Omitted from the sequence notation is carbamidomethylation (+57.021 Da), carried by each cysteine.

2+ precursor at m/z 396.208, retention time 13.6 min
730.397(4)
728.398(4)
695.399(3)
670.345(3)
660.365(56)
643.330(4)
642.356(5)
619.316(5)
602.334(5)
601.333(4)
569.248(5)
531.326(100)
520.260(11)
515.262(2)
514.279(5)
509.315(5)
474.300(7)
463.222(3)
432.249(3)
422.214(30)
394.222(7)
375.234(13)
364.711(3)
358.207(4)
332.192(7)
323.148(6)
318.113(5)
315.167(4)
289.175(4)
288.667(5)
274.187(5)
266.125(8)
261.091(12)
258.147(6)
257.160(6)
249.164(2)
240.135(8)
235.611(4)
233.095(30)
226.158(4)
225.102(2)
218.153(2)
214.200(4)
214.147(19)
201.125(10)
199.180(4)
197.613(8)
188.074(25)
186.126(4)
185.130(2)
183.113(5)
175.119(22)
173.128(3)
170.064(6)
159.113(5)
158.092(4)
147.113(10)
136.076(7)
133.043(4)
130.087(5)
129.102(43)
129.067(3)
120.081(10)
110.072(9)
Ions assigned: 175.12: y1 +R | 274.19: y2 +V | 375.23: y3 +T | 474.30: y4 +V | 531.33: y5 +G | 660.37: y6 +E | 261.09: b2 +ME | 318.11: b3 +G | 158.09: y1-NH3 | 257.16: y2-NH3 | 358.21: y3-NH3 | 642.36: y6-H2O | 643.33: y6-NH3 | 233.10: a2 | 173.13: internal VT-CO | 183.11: internal VT-H2O | 201.13: internal VT | 240.14: internal GVT-H2O | 258.15: internal GVT
Potential peptides:
- MEGVTVR (firm, 99%)
Share of listed intensity explained: 49%
Backbone bonds with an ion: 6 of 6
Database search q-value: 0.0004

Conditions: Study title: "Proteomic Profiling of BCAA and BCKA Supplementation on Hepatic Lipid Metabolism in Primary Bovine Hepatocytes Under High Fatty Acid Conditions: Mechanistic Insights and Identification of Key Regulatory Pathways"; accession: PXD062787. Sample: Bos taurus. The sample: material: primary hepatocytes; treatment: BCAA supplementation (33% extra valine, leucine, isoleucine); medium: serum-free medium mimicking early postpartum plasma with 1 mM fatty acids; time: 72 h. Enzyme used for proteolysis: trypsin. Run on Q Exactive.